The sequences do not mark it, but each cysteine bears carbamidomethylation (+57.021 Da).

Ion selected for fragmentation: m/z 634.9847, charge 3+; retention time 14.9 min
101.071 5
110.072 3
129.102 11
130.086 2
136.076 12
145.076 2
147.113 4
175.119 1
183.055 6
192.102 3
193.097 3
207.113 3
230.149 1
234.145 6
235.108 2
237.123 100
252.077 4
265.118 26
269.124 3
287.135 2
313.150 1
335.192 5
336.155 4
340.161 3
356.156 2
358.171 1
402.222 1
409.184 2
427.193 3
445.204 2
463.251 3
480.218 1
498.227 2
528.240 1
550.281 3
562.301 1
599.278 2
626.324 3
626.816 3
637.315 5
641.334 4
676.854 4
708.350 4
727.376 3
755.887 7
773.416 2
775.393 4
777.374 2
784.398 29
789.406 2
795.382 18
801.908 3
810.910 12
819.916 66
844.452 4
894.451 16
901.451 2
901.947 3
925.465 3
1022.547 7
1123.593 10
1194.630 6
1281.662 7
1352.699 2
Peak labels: {"y1": 147.113, "y2": 234.145, "y3": 335.192, "y5": 463.251, "y6": 550.281, "y7": 637.315, "y8": 708.350, "y9": 795.382, "y10": 894.451, "y11": 1022.547, "y12": 1123.593, "y12^2+": 562.301, "y13": 1194.630, "y14": 1281.662, "y14^2+": 641.334, "y15": 1352.699, "y15^2+": 676.854, "y16^2+": 727.376, "y17^2+": 755.887, "y18^2+": 784.398, "y19^2+": 819.916, "y20^2+": 901.451, "b2": 265.118, "b3": 336.155, "y1-18": 129.102, "y1-17": 130.086, "y9-18": 777.374, "y18-18^2+": 775.393, "y19-18^2+": 810.910, "a2": 237.123, "internal YA-28": 207.113, "internal TK": 230.149, "internal YA": 235.108, "internal AGGT": 287.135, "Imm-Y": 136.076, "y20^2+ 13C": 901.947}
Interpretation: TYAGGTASATKVSASSGATSK, confident, 99%
Modified residues: none
Elemental formula: C78H131N23O32
Precursor mass error: -0.4 ppm
Matched intensity: 85%
Bonds covered: 19 of 20
Protein match: Isoform 5 of Calpastatin (CAST, P20810-5)
Protein positions: 60-80
Protein's organism: Homo sapiens
Order taken from the database: G17-A18

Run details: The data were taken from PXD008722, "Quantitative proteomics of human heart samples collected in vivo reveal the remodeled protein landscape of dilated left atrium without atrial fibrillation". Sample source (organism): Homo sapiens. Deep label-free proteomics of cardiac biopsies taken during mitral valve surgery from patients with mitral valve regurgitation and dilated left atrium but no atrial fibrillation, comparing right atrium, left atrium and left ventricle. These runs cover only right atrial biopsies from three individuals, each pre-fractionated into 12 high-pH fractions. Experimental condition: material: right atrium biopsy; clinical group: mitral valve regurgitation; fraction: 2. Proteolysis was carried out with trypsin. Note that the data were acquired on Q Exactive with HCD fragmentation.